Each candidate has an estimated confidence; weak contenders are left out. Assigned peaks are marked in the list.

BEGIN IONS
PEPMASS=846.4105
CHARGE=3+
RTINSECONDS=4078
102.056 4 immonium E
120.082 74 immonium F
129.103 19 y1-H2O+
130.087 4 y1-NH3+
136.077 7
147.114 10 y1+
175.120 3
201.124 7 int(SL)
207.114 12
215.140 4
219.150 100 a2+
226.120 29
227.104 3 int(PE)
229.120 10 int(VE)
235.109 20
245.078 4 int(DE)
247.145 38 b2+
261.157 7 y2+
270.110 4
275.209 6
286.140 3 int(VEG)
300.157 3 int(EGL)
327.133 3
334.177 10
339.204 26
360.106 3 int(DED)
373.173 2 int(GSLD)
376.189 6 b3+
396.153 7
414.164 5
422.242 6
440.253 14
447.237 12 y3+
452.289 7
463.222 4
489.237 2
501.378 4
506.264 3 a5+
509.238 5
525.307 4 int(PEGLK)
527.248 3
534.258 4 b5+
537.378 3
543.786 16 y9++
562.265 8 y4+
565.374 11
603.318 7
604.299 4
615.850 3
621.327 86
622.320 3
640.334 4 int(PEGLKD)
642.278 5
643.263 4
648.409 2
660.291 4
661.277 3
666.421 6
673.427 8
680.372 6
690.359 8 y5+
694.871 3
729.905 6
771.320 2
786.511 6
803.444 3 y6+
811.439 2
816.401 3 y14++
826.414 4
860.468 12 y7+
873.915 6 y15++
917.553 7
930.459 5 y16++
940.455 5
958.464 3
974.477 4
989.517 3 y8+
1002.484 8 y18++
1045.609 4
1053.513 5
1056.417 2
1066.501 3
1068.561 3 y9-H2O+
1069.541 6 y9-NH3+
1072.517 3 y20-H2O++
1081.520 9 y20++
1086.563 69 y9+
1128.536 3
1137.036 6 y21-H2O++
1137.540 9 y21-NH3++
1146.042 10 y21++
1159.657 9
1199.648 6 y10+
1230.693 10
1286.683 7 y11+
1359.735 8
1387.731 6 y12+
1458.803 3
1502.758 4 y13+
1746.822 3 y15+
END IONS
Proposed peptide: FVEGTGSLDEDTSLPEGLKDWNK (0.99)
Modified residues: none; Theoretical neutral mass: 2536.1969 Da; Protein: Mitochondrial inner membrane m-AAA protease component AFG3L2 (AFG3L2, Q9Y4W6); Taxon: Homo sapiens; Observed mass: 2536.210 Da

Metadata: The sample comes from Homo sapiens. Experimental condition: material: kidney tissue; method: LC-MS/MS, Q Exactive HF. The peptide ions were fragmented by HCD.